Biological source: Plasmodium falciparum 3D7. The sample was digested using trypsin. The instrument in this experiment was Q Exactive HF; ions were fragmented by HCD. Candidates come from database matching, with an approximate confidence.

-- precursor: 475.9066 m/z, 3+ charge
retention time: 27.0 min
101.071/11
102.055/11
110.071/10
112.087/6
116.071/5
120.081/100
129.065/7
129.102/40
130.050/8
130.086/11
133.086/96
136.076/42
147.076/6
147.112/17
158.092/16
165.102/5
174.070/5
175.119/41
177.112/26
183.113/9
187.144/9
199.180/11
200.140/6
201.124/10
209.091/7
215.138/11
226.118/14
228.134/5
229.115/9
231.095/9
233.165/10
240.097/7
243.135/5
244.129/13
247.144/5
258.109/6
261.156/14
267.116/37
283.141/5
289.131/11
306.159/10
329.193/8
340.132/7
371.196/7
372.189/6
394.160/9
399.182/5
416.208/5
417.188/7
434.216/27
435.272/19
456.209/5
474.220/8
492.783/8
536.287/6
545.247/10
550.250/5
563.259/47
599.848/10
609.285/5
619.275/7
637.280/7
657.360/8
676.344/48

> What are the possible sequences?
DKTEYILEQMR, probability 0.98

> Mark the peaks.
imm. Q = 101.071, imm. E = 102.055, imm. R-NH3 = 112.087, imm. Y = 136.076, y1-NH3 = 158.092, y1 = 175.119, b2-H2O = 226.118, b2 = 244.129, y2-NH3 = 289.131, y2 = 306.159, internal-TEY = 394.160, y3-H2O = 416.208, y3-NH3 = 417.188, y3 = 434.216, b4-H2O = 456.209, b4 = 474.220, y4-H2O = 545.247, y4 = 563.259, a5 = 609.285, b5-H2O = 619.275, b5 = 637.280, y5 = 676.344

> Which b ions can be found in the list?
b2, b4 and b5.

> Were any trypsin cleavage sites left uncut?
1 (after K2).

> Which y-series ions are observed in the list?
y1, y2, y3, y4 and y5.

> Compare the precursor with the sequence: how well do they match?
+0.7 ppm, based on a calculated m/z of 475.9063.